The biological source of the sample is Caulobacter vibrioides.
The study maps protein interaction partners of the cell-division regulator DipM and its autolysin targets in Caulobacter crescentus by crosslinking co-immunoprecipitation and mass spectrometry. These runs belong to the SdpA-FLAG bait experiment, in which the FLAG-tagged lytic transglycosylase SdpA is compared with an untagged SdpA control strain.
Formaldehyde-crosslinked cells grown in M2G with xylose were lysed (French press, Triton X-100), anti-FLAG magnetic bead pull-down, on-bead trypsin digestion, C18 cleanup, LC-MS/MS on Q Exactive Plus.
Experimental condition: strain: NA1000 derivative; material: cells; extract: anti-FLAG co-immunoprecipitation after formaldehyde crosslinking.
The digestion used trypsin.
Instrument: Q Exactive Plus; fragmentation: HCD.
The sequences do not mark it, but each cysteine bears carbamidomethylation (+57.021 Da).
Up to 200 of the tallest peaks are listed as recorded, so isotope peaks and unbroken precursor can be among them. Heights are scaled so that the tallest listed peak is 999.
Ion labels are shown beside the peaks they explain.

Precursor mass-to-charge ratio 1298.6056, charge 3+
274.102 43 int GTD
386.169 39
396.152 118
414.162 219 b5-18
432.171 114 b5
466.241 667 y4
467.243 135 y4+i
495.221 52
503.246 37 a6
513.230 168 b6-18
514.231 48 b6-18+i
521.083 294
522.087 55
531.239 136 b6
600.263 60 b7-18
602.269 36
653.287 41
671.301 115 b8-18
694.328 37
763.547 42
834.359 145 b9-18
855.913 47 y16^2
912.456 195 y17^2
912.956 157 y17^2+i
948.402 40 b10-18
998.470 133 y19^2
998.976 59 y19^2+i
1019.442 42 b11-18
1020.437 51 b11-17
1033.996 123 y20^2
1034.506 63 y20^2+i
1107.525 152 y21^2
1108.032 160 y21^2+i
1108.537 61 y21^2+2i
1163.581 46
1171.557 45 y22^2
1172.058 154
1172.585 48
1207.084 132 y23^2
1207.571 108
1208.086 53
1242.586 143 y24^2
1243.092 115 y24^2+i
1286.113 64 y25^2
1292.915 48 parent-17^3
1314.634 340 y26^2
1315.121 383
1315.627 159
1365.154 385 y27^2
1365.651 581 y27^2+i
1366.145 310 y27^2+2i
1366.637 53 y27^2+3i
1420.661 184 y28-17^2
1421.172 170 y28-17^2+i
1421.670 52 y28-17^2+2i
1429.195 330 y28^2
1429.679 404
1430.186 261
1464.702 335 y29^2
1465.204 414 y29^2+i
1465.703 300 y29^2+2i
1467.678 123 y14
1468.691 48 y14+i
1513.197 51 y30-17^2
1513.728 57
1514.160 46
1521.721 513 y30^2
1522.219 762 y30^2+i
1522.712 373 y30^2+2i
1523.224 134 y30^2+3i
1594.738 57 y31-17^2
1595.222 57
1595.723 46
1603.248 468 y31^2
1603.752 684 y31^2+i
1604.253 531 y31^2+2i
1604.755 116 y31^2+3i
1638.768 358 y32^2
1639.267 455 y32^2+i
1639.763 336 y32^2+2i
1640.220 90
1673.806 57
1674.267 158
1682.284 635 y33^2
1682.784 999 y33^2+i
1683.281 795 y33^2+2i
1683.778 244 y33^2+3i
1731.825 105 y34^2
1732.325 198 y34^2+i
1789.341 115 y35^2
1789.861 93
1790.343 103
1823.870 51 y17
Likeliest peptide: GTGTDVSAYNAQTGSAAQFAGDLSRPGLVSSCSVDGFSR 99%
Modifications: only the fixed ones
Chemical formula: C162H253N49O61S
Theoretical neutral mass: 3892.7922 Da
Mass error: +0.7 ppm
Matched intensity: 83%
Cleavages seen: 21 of 38
Observed mass: 3892.795 Da
Order not fixed by the main ion series: G1-T4, G21-D22, S24-R25, P26-D35, G36-R39